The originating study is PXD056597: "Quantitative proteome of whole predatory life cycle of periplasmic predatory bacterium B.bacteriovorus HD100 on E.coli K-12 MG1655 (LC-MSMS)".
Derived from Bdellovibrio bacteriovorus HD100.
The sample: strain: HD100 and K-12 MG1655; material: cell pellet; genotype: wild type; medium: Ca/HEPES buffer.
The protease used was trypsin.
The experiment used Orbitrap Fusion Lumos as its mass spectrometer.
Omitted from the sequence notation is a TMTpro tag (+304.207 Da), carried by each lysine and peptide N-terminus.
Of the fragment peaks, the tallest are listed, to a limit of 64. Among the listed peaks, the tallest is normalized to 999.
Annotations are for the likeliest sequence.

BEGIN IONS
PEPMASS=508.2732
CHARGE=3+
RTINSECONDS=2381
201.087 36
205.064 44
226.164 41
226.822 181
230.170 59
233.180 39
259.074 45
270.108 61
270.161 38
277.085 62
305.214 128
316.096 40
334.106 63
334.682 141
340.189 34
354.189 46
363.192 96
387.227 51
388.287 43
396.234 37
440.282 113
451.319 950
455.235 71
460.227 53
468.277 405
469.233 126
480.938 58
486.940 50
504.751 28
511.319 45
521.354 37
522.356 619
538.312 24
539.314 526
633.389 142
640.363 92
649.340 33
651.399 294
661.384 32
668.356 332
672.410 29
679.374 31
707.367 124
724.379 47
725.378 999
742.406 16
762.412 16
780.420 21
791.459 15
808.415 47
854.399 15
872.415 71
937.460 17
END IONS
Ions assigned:
451.32 y1
226.16 y1++
522.36 y2
651.40 y3
468.28 b1
539.31 b2
668.36 b3
725.38 b4
872.42 b5
633.39 y3-H2O
780.42 y4-H2O
791.46 y5-CH4SO
707.37 b4-H2O
808.42 b5-CH4SO
854.40 b5-H2O
937.46 b6-CH4SO
440.28 a1
511.32 a2
640.36 a3
486.94 prec-CH4SO+++
201.09 AE internal
205.06 GM(+15.99) internal
259.07 M(+15.99)E-H2O internal
277.09 M(+15.99)E internal
316.10 EGM(+15.99)-H2O internal
334.11 EGM(+15.99) internal
305.21 cleaved tag
Peptide matches:
1. YAEGM(+15.99)EAK [0.99]
Chemical formula: C54[13C]14H109N11[15N]4O21S
Mass error: -1.1 ppm
Share of listed intensity explained: 79%
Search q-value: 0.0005
Organism: Bdellovibrio bacteriovorus
Observed mass: 1521.798 Da